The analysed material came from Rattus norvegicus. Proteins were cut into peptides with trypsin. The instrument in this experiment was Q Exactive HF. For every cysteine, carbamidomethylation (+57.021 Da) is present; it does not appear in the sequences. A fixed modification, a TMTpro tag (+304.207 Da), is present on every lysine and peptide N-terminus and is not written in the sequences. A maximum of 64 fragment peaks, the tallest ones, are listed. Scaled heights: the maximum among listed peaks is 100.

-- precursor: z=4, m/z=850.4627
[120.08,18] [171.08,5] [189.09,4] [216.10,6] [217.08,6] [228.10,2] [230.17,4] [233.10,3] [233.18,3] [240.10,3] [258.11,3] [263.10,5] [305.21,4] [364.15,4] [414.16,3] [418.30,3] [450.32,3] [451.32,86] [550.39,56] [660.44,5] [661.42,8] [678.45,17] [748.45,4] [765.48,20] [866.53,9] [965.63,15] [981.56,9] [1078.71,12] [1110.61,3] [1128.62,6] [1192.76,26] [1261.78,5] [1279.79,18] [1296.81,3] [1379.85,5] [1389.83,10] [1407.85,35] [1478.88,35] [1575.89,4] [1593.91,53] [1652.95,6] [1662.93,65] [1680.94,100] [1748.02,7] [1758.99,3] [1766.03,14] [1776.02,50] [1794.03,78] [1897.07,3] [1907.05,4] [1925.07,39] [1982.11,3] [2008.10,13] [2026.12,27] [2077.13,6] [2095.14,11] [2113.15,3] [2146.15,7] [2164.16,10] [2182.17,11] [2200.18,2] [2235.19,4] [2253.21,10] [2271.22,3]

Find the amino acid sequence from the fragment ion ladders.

For precursor m/z 850.4627 and charge 4+: neutral mass 3397.822 Da.

y series read C-terminus first; origin at water plus a proton (19.018):
y1 451.32: +432.30 = K(+304.21)
y2 550.39: +99.07 = V
y3 678.45: +128.06 = Q
y4 765.48: +87.03 = S
y5 866.53: +101.05 = T
y6 981.56: +115.03 = D
y7 1128.62: +147.06 = F
Gap between the last y ion and the whole peptide (MH+): 2270.21 = unidentified residues

Start at 1.007 (a proton) and follow the b series from the N-terminus:
b1 418.30: +417.29 = L/I with the terminal +304.21
b3 965.63: +547.33 = possibly D + K(+304.21)
b4 1078.71: +113.08 = L/I
b5 1192.76: +114.05 = N
b6 1279.79: +87.03 = S
b7 1407.85: +128.06 = Q
b8 1478.88: +71.03 = A
b9 1593.91: +115.03 = D
b10 1680.94: +87.03 = S
b11 1794.03: +113.09 = L/I
b12 1925.07: +131.04 = M
b13 2026.12: +101.05 = T
b14 2113.15: +87.03 = S
b15 2200.18: +87.03 = S
b16 2271.22: +71.04 = A

Result: L[gap 547.33]LNSQADSLMTSSAFDTSQVK, incomplete where a mass is shown. Read L as L or I.

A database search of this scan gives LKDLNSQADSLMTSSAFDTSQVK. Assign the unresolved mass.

547.33 = K(tmtpro)D (calculated 547.329)
The whole peptide comes to 3397.822 Da, against 3397.822 measured.

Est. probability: 0.99
Matched peaks:
ion	m/z
imm(F)	120.08
TS-H2O internal	171.08
TS internal	189.09
SQ internal	216.10
DT internal	217.08
MT internal	233.10
FD internal	263.10
intact tag	305.21
FDT internal	364.15
b1+	418.30
y1+	451.32
y2+	550.39
y3-H2O+	660.44
y3-NH3+	661.42
y3+	678.45
y4-NH3+	748.45
y4+	765.48
y5+	866.53
b3+	965.63
y6+	981.56
b4+	1078.71
y7-H2O+	1110.61
y7+	1128.62
b5+	1192.76
b6-H2O+	1261.78
b6+	1279.79
a7+	1379.85
b7-H2O+	1389.83
b7+	1407.85
b8+	1478.88
b9-H2O+	1575.89
b9+	1593.91
a10+	1652.95
b10-H2O+	1662.93
b10+	1680.94
a11+	1766.03
b11-H2O+	1776.02
b11+	1794.03
a12+	1897.07
b12-H2O+	1907.05
b12+	1925.07
b13-H2O+	2008.10
b13+	2026.12
b14-H2O+	2095.14
b14+	2113.15
b15-H2O+	2182.17
b15+	2200.18
b16-H2O+	2253.21
b16+	2271.22